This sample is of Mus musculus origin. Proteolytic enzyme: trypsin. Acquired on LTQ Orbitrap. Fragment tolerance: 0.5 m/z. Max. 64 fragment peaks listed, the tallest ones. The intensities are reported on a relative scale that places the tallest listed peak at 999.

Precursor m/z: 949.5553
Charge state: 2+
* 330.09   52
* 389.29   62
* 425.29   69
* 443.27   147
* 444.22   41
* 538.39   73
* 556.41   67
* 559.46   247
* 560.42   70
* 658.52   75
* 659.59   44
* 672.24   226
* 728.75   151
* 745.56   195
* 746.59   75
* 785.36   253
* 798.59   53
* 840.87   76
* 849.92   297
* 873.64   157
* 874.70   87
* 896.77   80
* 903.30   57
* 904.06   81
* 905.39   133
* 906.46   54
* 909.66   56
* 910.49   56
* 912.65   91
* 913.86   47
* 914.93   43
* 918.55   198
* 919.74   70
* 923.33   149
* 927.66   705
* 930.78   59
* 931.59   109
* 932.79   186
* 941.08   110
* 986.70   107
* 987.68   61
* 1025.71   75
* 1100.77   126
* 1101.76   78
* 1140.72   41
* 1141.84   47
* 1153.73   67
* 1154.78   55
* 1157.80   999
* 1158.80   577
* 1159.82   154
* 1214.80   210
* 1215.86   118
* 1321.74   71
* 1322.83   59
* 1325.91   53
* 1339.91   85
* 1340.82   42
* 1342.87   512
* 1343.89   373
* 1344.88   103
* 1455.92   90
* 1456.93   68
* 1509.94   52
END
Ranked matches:
1. TVELIK[Carbamidomethyl]GNLQSVGLTLR (moderate, 75%)
Observed mass: 1897.096 Da
Labelled peaks:
- y3, 389.29
- b4-H2O, 425.29
- b4, 443.27
- b4 M+1, 444.22
- b5-H2O, 538.39
- b5, 556.41
- y5, 559.46
- y5 M+1, 560.42
- y6, 658.52
- y12++, 672.24
- y13++, 728.75
- y7, 745.56
- y7 M+1, 746.59
- y14++, 785.36
- b7, 798.59
- y15++, 849.92
- y8, 873.64
- y8 M+1, 874.70
- b8, 912.65
- y9, 986.70
- y9 M+1, 987.68
- b9, 1025.71
- y10, 1100.77
- y10 M+1, 1101.76
- y11-NH3, 1140.72
- b10, 1153.73
- b10 M+1, 1154.78
- y11, 1157.80
- y11 M+1, 1158.80
- y12-NH3, 1325.91
- b12, 1339.91
- b12 M+1, 1340.82
- y12, 1342.87
- y12 M+1, 1343.89
- y13, 1455.92
- y13 M+1, 1456.93
- b14, 1509.94